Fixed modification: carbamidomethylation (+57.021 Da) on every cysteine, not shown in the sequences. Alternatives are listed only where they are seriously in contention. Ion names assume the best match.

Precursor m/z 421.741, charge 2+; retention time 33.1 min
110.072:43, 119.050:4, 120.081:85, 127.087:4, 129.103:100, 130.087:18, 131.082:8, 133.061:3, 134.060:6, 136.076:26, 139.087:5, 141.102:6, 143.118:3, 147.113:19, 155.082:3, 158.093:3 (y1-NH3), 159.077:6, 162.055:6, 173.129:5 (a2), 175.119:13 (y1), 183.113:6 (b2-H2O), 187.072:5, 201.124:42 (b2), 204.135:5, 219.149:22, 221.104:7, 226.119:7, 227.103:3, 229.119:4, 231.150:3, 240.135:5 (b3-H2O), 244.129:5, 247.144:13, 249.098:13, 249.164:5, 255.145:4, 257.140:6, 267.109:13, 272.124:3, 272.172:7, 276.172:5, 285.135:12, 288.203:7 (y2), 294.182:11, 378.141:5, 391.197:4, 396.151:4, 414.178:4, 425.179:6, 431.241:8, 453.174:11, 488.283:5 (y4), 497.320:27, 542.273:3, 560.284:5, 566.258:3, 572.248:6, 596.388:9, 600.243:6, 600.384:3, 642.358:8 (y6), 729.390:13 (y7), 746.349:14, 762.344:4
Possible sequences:
#1 LSGPAELR 0.90
Mods: none
Elemental formula: C36H63N11O12
Calculated mass: 841.4658 Da
Bonds covered: 5 of 7
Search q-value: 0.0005
Precursor neutral mass: 841.467 Da
Order taken from the database: G3-P4, A5-E6

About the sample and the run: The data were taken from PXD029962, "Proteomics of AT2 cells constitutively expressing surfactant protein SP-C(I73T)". The origin of the sample is Mus musculus. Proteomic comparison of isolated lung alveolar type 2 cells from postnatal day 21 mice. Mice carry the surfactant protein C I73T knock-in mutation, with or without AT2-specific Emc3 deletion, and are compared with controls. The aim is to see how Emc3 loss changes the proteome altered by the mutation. Recorded for this sample: strain: C57BL/6J; material: isolated lung alveolar type 2 cells; genotype: Sftpc I73T knock-in (I73T/CreERT). Proteins were subjected to digestion with trypsin. Note that the data were acquired on Q Exactive HF with HCD fragmentation.